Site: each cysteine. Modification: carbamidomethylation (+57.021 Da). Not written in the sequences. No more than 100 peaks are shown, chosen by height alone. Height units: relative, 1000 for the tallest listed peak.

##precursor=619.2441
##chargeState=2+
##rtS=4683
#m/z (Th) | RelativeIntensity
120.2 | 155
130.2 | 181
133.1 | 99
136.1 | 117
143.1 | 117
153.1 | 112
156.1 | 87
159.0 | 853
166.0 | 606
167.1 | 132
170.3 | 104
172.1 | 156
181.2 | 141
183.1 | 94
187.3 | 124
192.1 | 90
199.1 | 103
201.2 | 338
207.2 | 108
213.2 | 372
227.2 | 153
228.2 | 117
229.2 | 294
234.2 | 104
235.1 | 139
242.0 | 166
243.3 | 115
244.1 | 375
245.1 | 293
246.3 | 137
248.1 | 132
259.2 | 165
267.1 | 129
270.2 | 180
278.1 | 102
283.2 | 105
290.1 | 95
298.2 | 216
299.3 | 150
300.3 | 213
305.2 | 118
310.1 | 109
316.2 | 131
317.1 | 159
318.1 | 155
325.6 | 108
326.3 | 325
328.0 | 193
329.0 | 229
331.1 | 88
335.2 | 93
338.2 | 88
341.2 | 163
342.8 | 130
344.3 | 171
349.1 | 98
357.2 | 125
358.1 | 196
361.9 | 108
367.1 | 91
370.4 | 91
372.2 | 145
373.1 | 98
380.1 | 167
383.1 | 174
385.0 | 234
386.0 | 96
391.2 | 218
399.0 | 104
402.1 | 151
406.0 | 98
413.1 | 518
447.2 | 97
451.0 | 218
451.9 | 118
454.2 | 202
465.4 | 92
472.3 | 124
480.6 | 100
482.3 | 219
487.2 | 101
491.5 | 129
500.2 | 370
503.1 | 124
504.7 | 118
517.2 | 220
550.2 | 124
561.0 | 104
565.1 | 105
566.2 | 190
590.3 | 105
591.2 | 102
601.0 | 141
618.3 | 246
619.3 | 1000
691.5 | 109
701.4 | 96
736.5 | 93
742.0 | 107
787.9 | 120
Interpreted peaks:
166.0	y1
413.1	b3
500.2	b4
199.1	a2
159.0	imm W
Assignment: [Gln->pyro-Glu]-QDWSSCPDIF [high, 90%]
Mods: cyclisation to pyroglutamate on the N-terminus; Formula: C55H72N12O19S; Monoisotopic mass: 1236.4757 Da; Mass error: -1.7 ppm; Intensity explained: 14%; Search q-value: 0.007; Protein match: Oxysterol-binding protein 1 (OSBP, P22059); Location: 798-807; Precursor neutral mass: 1236.474 Da; Order taken from the database: Q1-W3, S5-I9

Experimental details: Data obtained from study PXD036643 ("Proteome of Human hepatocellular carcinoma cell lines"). Species of origin: Homo sapiens. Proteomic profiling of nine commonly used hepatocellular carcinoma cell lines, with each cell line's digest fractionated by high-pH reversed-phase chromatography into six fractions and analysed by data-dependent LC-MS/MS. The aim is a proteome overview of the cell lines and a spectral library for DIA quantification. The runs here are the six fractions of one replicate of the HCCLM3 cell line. The sample: run type: fraction series; strain: HCCLM3; material: cultured cells; health: hepatocellular carcinoma; medium: DMEM with 10% fetal bovine serum; extract: whole-cell lysate tryptic peptides, high-pH reversed-phase fractionated; fraction: 3. Peptides were generated by digestion with trypsin. MS instrument: Q Exactive HF | fragmentation: HCD. Expect fragment mass errors of up to 0.5 m/z.